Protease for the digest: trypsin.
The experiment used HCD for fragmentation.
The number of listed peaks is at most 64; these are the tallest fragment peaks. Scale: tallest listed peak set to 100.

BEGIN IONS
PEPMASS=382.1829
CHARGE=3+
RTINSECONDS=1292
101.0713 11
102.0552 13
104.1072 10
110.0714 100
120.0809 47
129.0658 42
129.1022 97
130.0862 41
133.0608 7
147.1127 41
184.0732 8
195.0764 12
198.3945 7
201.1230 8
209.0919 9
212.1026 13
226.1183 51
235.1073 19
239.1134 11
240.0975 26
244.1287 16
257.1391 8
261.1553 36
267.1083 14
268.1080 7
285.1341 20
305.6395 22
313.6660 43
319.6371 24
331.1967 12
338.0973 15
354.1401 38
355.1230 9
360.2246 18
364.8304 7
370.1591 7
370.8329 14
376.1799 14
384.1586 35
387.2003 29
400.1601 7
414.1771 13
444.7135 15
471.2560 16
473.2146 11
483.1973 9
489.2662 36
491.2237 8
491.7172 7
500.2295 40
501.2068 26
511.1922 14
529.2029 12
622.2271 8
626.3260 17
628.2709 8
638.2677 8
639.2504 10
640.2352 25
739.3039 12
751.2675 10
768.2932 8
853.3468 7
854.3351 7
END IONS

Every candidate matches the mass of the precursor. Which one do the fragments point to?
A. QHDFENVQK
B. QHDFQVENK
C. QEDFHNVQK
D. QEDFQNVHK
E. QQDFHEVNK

E; QQDFHEVNK.

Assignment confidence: confident
Annotated peaks: a(1) = 101.0713; immonium E = 102.0552; immonium H = 110.0714; immonium F = 120.0809; y(1)-H2O = 129.1022; y(1)-NH3 = 130.0862; y(1) = 147.1127; b(2)-H2O = 239.1134; b(2)-NH3 = 240.0975; y(2)-NH3 = 244.1287; int FH-CO = 257.1391; y(2) = 261.1553; int HE = 267.1083; int FH = 285.1341; y(5)(2+) = 313.6660; b(5)-H2O(2+) = 319.6371; b(3)-H2O = 354.1401; b(3)-NH3 = 355.1230; y(3) = 360.2246; p-H2O(3+) = 376.1799; b(6)-H2O(2+) = 384.1586; y(6)(2+) = 387.2003; int DFH = 400.1601; int FHE = 414.1771; y(7)(2+) = 444.7135; y(4)-H2O = 471.2560; y(4) = 489.2662; y(8)-NH3(2+) = 500.2295; b(4)-H2O = 501.2068; int DFHE = 529.2029; y(5) = 626.3260; b(5)-H2O = 638.2677; b(5)-NH3 = 639.2504; b(6)-NH3 = 768.2932